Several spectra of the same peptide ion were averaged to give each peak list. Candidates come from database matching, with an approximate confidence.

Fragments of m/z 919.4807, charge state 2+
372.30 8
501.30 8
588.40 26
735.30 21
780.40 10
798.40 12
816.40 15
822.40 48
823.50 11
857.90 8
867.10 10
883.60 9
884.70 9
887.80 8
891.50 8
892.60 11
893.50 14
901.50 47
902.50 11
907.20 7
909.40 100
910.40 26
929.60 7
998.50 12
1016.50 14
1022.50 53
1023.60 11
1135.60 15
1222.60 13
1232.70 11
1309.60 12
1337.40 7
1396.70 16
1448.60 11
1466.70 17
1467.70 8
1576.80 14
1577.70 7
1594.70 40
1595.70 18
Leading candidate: LSQLSSSLISSFSEQPK
Certainty: near certain
Alternatives: n/a
Molecular formula: C80H132N20O29
Calculated mass: 1836.9469 Da
Intensity explained: 79%
Protein: Chromatin structure-remodeling complex subunit rsc4 (rsc4, Q09948)
Peak annotations: y3+ at 372.30, y6+ at 735.30, y7+ at 822.40, y8+ at 909.40, y9+ at 1022.50, y10+ at 1135.60, y11+ at 1222.60, y12+ at 1309.60, y13+ at 1396.70, b8+ at 816.40, b9+ at 929.60, b10+ at 1016.50, b14+ at 1466.70, b15+ at 1594.70, b8-H2O+ at 798.40, b10-H2O+ at 998.50, b12-H2O+ at 1232.70, b14-H2O+ at 1448.60, b15-H2O+ at 1576.80, a9+ at 901.50, y4+ or a5+ at 501.30, y5+ or a6+ at 588.40, y7+ isotope at 823.50, y9+ isotope at 1023.60, b14+ isotope at 1467.70, b15+ isotope at 1595.70

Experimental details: The analysed material came from Schizosaccharomyces pombe. Fragmentation technique: CID. Fragments were measured at unit resolution, so match them within 0.5 m/z.